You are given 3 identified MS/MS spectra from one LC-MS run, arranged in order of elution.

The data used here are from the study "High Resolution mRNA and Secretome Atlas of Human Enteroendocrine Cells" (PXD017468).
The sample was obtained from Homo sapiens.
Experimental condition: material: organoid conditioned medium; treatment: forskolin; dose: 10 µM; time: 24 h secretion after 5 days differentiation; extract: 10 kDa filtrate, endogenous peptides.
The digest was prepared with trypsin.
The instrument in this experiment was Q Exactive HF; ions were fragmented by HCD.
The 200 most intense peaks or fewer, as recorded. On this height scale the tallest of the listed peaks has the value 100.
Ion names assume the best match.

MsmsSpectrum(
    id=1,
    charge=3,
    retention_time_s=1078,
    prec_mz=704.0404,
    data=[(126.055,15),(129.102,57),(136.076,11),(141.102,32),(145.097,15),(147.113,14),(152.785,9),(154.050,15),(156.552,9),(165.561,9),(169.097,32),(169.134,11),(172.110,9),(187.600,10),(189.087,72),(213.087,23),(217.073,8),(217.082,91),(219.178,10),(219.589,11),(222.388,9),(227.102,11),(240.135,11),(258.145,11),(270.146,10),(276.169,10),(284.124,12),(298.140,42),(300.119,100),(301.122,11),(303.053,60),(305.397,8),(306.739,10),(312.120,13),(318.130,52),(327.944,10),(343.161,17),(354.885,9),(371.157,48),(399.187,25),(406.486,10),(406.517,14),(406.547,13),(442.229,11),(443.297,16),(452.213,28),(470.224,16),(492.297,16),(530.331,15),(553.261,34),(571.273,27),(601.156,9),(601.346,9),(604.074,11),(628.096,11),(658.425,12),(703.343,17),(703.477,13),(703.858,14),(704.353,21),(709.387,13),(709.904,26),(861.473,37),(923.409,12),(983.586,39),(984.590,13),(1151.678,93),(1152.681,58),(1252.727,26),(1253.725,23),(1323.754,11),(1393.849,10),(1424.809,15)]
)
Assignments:
147.113,y1
443.297,y4
530.331,y5
658.425,y6
983.586,y9
492.297,y9(2+)
1151.678,y11
1252.727,y12
1323.754,y13
1424.809,y14
861.473,y17(2+)
217.082,b2
318.130,b3
129.102,y1-H2O
300.119,b3-H2O
371.157,b4-H2O
189.087,a2
141.102,int(AP-CO)
169.097,int(AP)
240.135,int(APA)
258.145,int(EK)
270.146,int(TAP)
298.140,int(PAE)
399.187,int(ETAP)
442.229,int(EKSP)
470.224,int(PAETA)
571.273,int(PAETAT)
301.122,b3-H2O 13C
984.590,y9 13C
1152.681,y11 13C
1253.725,y12 13C
First choice: SETAPAETATPAPVEKSPAKK
Confidence: firm, 99%
Bond coverage: 12 of 20 | Protein's organism: Homo sapiens | Measured neutral mass: 2109.099 Da

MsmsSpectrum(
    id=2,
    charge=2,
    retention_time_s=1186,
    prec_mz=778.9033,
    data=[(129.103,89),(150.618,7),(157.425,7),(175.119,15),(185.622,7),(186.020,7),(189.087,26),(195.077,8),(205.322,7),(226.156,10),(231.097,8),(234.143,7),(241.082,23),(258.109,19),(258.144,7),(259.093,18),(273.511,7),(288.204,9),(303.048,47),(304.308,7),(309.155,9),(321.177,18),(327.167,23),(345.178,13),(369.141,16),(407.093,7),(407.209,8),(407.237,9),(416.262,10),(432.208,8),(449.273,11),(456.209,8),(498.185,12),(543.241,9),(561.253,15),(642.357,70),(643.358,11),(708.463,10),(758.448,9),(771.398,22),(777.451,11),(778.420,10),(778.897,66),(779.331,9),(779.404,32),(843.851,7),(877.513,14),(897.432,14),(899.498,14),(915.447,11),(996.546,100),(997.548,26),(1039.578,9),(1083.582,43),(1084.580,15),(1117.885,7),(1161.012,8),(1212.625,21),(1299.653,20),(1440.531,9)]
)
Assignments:
175.119,y1
288.204,y2
416.262,y3
642.357,y5
771.398,y6
899.498,y7
996.546,y8
1083.582,y9
1212.625,y10
1299.653,y11
258.144,b2
345.178,b3
561.253,b5
915.447,b8
327.167,b3-H2O
456.209,b4-H2O
543.241,b5-H2O
897.432,b8-H2O
778.897,precursor(2+)
226.156,int(PK)
258.109,int(EQ)
432.208,int(KSES)
643.358,y5 13C
779.404,precursor(2+) 13C
997.548,y8 13C
1084.580,y9 13C
First choice: (ac)-SKSESPKEPEQLR
Confidence: firm, 98%
Bond coverage: 10 of 12 | Measured neutral mass: 1555.792 Da

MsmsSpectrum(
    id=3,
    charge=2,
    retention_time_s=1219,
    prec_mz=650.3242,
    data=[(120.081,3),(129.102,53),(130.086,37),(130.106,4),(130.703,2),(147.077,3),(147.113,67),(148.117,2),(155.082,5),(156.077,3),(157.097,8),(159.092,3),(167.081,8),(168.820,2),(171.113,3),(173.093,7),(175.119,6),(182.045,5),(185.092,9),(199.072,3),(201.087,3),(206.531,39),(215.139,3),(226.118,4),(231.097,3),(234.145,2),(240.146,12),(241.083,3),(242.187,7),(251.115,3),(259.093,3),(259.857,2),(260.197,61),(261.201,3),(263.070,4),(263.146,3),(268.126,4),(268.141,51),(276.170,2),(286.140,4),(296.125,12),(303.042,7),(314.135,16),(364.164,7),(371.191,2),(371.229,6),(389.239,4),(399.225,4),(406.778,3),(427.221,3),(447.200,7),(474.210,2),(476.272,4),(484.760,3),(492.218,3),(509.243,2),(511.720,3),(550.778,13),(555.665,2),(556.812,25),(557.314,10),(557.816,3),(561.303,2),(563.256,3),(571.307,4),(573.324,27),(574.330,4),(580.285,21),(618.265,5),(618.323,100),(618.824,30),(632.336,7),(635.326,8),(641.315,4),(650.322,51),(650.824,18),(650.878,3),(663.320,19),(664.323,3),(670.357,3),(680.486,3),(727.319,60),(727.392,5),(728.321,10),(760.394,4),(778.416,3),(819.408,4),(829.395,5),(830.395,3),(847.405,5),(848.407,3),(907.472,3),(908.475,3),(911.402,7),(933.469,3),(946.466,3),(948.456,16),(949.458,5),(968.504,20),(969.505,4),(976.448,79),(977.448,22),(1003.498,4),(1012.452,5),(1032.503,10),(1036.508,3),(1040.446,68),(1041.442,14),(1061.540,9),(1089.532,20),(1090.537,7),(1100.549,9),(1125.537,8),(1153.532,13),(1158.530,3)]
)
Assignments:
147.113,y1
260.197,y2
389.239,y3
476.272,y4
573.324,y5
1032.503,y10
268.141,b2
509.243,b5
580.285,b6
727.319,b7
364.164,b7(2+)
911.402,b9
1040.446,b10
1153.532,b11
129.102,y1-H2O
130.086,y1-NH3
242.187,y2-H2O
371.229,y3-H2O
968.504,y10-CH4SO
251.115,b2-NH3
492.218,b5-NH3
563.256,b6-NH3
663.320,b7-CH4SO
847.405,b9-CH4SO
447.200,b9-H2O(2+)
976.448,b10-CH4SO
511.720,b10-H2O(2+)
1089.532,b11-CH4SO
240.146,a2
1012.452,a10
1125.537,a11
618.323,precursor-CH4SO(2+)
641.315,precursor-H2O(2+)
650.322,precursor(2+)
157.097,int(PS-CO)
167.081,int(PS-H2O)
185.092,int(PS)
296.125,int(PSE-H2O)
314.135,int(PSE)
427.221,int(PSEI)
130.106,y1-H2O 13C
148.117,y1 13C
261.201,y2 13C
574.330,y5 13C
618.824,precursor-CH4SO(2+) 13C
650.824,precursor(2+) 13C
664.323,b7-CH4SO 13C
728.321,b7 13C
848.407,b9-CH4SO 13C
969.505,y10-CH4SO 13C
977.448,b10-CH4SO 13C
1041.442,b10 13C
1090.537,b11-CH4SO 13C
First choice: (pyro)-QRPSGAM(ox)PSEIK
Confidence: firm, 99%
Bond coverage: 8 of 11 | Protein's organism: Homo sapiens | Measured neutral mass: 1298.634 Da